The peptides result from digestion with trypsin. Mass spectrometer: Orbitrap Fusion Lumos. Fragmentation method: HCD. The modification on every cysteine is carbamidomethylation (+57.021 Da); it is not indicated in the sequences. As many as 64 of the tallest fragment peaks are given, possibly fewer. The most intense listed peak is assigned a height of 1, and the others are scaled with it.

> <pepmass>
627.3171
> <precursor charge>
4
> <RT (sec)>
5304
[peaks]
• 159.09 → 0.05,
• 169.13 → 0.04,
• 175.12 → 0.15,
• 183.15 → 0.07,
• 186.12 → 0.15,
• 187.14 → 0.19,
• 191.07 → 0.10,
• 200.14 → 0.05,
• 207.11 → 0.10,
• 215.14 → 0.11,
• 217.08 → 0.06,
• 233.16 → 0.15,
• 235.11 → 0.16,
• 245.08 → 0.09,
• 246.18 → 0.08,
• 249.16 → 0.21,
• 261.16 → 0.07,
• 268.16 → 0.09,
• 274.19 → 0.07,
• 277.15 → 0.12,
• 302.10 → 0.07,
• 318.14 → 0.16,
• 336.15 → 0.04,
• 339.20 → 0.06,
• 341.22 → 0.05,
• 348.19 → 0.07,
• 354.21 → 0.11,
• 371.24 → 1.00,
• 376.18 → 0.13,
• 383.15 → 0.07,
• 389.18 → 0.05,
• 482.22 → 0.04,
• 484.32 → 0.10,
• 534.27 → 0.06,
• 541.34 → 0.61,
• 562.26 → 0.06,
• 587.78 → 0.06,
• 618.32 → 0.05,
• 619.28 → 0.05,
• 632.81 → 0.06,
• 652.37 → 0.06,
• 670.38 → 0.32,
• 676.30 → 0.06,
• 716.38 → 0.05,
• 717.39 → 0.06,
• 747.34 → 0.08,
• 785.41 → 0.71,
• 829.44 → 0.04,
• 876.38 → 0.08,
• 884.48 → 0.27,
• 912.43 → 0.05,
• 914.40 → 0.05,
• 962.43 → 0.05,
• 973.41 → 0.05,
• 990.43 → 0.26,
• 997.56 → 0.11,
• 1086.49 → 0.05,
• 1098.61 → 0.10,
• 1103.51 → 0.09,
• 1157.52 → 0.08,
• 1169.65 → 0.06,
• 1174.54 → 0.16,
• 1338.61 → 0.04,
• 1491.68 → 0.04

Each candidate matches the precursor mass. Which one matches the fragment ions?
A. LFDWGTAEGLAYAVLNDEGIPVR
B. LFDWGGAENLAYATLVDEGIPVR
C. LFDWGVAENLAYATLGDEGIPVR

Selected: B, LFDWGGAENLAYATLVDEGIPVR.

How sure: near certain
Fragment annotation:
mz,ion
175.12,y1
274.19,y2
371.24,y3
186.12,y3(2+)
484.32,y4
541.34,y5
670.38,y6
785.41,y7
884.48,y8
997.56,y9
1098.61,y10
1169.65,y11
261.16,b2
376.18,b3
562.26,b4
619.28,b5
676.30,b6
747.34,b7
876.38,b8
990.43,b9
1103.51,b10
1174.54,b11
354.21,y3-NH3
652.37,y6-H2O
973.41,b9-NH3
1086.49,b10-NH3
1157.52,b11-NH3
1491.68,b14-H2O
233.16,a2
348.19,a3
534.27,a4
962.43,a9
187.14,int. TL-CO
207.11,int. AY-CO
215.14,int. TL
217.08,int. DE-CO
235.11,int. AY
245.08,int. DE
268.16,int. GIP
302.10,int. DEG
318.14,int. YAT-H2O
336.15,int. YAT
159.09,imm. W